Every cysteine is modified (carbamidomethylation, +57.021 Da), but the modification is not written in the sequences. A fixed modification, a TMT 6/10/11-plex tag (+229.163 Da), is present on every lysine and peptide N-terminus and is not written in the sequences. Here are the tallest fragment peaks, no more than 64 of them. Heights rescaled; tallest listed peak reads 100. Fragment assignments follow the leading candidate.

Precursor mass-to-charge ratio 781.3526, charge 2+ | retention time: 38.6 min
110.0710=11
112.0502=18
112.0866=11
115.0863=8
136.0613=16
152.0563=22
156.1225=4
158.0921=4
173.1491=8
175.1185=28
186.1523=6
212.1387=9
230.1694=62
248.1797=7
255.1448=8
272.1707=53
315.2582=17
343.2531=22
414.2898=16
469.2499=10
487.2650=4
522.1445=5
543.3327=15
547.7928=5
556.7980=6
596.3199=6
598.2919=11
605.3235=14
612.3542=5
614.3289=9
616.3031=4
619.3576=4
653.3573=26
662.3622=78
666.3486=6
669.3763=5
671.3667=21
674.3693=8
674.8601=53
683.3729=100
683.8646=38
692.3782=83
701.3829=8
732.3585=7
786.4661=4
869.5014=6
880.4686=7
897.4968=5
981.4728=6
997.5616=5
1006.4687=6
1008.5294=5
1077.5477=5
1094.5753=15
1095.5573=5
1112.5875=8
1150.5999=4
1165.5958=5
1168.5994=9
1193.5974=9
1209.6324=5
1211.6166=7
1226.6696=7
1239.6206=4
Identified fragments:
112.0866  immonium R-NH3
158.0921  y1-NH3
175.1185  y1
230.1694  cleaved tag
255.1448  y2-NH3
272.1707  y2
315.2582  a1
343.2531  b1
414.2898  b2
469.2499  y4-H3PO4
543.3327  b3
598.2919  y5-H3PO4
612.3542  b4-H3PO4
732.3585  prec-H3PO4++
897.4968  b6-H3PO4
Top candidate: LAES[+79.9663]REQS[+79.9663]PR (almost certain, 99%)
PTMs: phosphorylation on S4 and phosphorylation on S8
Formula: C55[13C]4H103N18[15N]O26P2
Calculated mass: 1560.6901 Da
Bond coverage: 5 of 9
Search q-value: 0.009
Residues the ladder does not order: S4-S8

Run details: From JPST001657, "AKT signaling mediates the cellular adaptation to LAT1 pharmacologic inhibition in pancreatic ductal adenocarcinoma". This one is from Homo sapiens. Digestion was done with trypsin. The mass spectrometer used for acquisition was Q Exactive.